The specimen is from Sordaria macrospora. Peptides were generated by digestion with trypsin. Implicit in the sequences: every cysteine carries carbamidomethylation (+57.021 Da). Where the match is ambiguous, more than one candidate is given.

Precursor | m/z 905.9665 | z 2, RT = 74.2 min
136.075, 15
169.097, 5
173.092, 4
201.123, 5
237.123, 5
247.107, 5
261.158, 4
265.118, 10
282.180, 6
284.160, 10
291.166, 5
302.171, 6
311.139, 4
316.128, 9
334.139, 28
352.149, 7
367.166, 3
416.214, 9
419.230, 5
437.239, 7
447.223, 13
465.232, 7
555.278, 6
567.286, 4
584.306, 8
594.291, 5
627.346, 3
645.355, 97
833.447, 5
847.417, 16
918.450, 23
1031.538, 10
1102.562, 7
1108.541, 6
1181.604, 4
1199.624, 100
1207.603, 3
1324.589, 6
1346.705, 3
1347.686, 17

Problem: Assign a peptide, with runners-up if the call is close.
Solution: YTSLFPALASDPSGLGSK
Posterior probability: 99%

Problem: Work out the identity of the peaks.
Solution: 136.075 Imm-Y, 169.097 internal PA, 201.123 internal SL, 237.123 a(2), 247.107 b(2)-H2O, 261.158 internal LF, 265.118 b(2), 282.180 internal PAL, 284.160 internal TSL-H2O, 291.166 y(3), 302.171 internal TSL, 334.139 b(3)-H2O, 352.149 b(3), 437.239 a(4), 447.223 b(4)-H2O, 465.232 b(4), 555.278 internal PALASD, 594.291 b(5)-H2O, 627.346 y(7)-H2O, 645.355 y(7), 847.417 y(9), 918.450 y(10), 1031.538 y(11), 1102.562 y(12), 1181.604 y(13)-H2O, 1199.624 y(13), 1346.705 y(14)